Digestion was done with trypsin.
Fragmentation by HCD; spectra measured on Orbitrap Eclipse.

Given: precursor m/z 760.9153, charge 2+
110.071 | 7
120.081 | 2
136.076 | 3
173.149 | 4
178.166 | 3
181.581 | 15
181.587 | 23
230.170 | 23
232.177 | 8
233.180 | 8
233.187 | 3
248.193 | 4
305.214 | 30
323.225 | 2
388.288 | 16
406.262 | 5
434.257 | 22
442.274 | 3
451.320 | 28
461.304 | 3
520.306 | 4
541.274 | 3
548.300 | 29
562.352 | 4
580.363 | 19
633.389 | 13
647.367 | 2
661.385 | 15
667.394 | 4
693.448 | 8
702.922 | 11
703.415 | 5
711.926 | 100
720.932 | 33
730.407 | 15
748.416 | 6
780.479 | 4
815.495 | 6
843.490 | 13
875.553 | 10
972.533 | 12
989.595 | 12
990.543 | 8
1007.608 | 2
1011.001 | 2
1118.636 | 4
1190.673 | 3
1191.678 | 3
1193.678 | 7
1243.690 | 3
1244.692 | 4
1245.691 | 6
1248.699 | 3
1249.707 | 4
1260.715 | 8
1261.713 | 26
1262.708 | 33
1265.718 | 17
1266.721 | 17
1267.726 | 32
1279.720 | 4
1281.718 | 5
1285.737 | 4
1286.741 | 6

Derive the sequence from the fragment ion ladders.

For the precursor at m/z 760.9153 in charge state 2+, the neutral mass is 1519.816 Da.

y ions in order from the C-terminus, measured from water plus a proton (19.018):
y1 451.320: +432.302 = K(+304.21)
y2 580.363: +129.043 = E
y3 693.448: +113.085 = L/I
Delta (MH+ - last y): 827.38 = a gap, not read here

From a start of one proton (1.007), the b ions read from the N-terminal end:
b1 434.257: +433.250 = E with the terminal +304.21
b2 548.300: +114.043 = N
b3 661.385: +113.085 = L/I

b 661.385 plus y 693.448 differs from the neutral mass plus two protons by 167.00 = S(+79.97)

The assignment is (+304.21)-ENIS(+79.97)IEK(+304.21), and calculation gives its mass as 1519.814 Da. The mass differences alone cannot distinguish L from I.

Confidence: 99%
What each peak is: 451.320: y1 +K(+304.21), 580.363: y2 +E, 693.448: y3 +I, 434.257: b1 +(+304.21)-E, 548.300: b2 +N, 661.385: b3 +I, 562.352: y2-H2O, 875.553: y5-H3PO4, 989.595: y6-H3PO4, 730.407: b4-H3PO4, 843.490: b5-H3PO4, 972.533: b6-H3PO4, 406.262: a1, 520.306: a2, 633.389: a3, 711.926: precursor-H3PO4++, 305.214: tag ion